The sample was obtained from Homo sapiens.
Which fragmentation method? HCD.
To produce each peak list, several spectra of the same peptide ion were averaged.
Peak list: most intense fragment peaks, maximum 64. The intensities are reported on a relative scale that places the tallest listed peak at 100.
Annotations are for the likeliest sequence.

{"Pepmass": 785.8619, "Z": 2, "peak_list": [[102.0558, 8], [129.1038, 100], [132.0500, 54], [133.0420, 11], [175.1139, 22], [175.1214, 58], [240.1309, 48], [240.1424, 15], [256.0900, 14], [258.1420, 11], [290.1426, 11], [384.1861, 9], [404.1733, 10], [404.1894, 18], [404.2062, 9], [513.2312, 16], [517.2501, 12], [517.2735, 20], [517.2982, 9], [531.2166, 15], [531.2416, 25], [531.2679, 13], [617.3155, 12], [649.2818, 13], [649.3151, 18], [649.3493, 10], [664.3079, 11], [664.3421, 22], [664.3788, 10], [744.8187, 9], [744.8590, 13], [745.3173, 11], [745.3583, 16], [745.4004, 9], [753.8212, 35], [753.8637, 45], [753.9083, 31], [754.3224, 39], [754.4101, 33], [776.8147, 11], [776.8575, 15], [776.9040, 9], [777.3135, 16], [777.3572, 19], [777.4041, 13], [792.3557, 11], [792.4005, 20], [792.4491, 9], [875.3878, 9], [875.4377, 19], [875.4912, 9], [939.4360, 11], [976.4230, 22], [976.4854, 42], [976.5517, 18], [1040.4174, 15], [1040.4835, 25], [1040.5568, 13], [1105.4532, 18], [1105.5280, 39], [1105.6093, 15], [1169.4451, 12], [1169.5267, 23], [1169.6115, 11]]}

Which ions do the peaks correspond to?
[(175.1214, "y1 +R"), (290.1426, "y2 +D"), (404.1894, "y3 +N"), (517.2735, "y4 +L"), (664.3421, "y5 +F"), (792.4005, "y6 +Q"), (939.4360, "y7 +M[Oxidation]"), (1040.4835, "y8 +T"), (1169.5267, "y9 +E"), (649.3151, "y10^2 +K"), (531.2416, "b5"), (875.4377, "y7-64"), (976.4854, "y8-64"), (1105.5280, "y9-64"), (617.3155, "y10-64^2"), (256.0900, "b3-18"), (384.1861, "b4-18"), (513.2312, "b5-18"), (753.8637, "precursor-64^2"), (776.8575, "precursor-18^2"), (777.3572, "precursor-17^2"), (102.0558, "imm. E")]

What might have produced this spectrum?
1) GSEKETM[Oxidation]QFLNDR 99%

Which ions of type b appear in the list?
b5.

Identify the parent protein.
Keratin, type I cuticular Ha1 (KRT31, Q15323), residues 54 to 66 (shared; other genes: 4).

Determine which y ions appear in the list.
y1, y2, y3, y4, y5, y6, y7, y8, y9 and y10.

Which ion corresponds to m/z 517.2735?
What appears at m/z 517.2735 is y4, namely the last 4 residues (LNDR), charge 1+.